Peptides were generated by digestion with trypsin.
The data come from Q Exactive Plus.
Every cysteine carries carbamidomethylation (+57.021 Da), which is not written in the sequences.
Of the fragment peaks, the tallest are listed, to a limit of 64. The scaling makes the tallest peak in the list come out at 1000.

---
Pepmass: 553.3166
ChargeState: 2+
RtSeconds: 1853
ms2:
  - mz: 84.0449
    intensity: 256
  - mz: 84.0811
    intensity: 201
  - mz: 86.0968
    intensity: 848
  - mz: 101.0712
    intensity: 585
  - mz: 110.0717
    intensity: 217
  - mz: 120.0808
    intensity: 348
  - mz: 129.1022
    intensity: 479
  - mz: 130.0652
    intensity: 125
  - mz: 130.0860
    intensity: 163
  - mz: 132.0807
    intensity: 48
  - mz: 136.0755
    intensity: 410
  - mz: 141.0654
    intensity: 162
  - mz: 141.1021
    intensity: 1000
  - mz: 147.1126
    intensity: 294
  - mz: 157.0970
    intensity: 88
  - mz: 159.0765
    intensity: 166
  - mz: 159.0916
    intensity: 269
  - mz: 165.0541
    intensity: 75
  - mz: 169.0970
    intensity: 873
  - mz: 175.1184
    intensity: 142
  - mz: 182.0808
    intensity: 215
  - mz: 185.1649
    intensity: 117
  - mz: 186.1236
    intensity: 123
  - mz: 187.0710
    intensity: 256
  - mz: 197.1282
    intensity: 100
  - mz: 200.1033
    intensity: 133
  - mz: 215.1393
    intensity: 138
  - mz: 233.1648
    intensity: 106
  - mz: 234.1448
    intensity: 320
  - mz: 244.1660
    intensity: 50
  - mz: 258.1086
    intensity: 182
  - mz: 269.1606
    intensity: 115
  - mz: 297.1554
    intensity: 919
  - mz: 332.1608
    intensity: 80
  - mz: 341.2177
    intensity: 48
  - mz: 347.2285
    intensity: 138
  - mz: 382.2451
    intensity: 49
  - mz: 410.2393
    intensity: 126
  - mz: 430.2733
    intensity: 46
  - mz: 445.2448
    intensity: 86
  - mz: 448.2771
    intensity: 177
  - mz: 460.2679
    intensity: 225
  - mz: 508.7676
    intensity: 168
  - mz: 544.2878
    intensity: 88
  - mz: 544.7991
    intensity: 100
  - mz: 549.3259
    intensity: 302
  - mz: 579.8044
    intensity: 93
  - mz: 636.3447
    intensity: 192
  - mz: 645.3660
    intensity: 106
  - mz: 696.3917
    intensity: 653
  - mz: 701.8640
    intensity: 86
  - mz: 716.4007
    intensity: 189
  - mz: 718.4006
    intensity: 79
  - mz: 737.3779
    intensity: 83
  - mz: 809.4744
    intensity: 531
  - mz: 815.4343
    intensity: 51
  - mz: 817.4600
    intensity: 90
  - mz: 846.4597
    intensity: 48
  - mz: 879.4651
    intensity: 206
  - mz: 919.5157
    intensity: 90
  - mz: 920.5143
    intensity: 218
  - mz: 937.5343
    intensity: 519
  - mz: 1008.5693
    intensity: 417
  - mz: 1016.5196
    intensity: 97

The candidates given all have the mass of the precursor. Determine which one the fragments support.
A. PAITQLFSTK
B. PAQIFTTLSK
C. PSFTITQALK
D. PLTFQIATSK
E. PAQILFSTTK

Answer: B
Counting the matched b and y ions gives 4 for A, 12 for B, 3 for C, 3 for D and 8 for E.

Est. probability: 99%
Matched peaks: a2+ (141.1021); b3+ (297.1554); b2+ (169.0970); imm L/I (86.0968); y6+ (696.3917); imm Q (101.0712); y7+ (809.4744); y8+ (937.5343); y1-H2O+ (129.1022); y9+ (1008.5693); imm F (120.0808); y2+ (234.1448); y5+ (549.3259); y1+ (147.1126); imm Q-NH3 (84.0449); y8-H2O++ (460.2679); y8-NH3+ (920.5143); imm K-NH3 (84.0811); y4+ (448.2771); y1-NH3+ (130.0860); int. TL (215.1393); y3+ (347.2285); int. AQ (200.1033); b4+ (410.2393); a3+ (269.1606); int. TL-H2O (197.1282); parent-NH3++ (544.7991); y8-H2O+ (919.5157); a4+ (382.2451)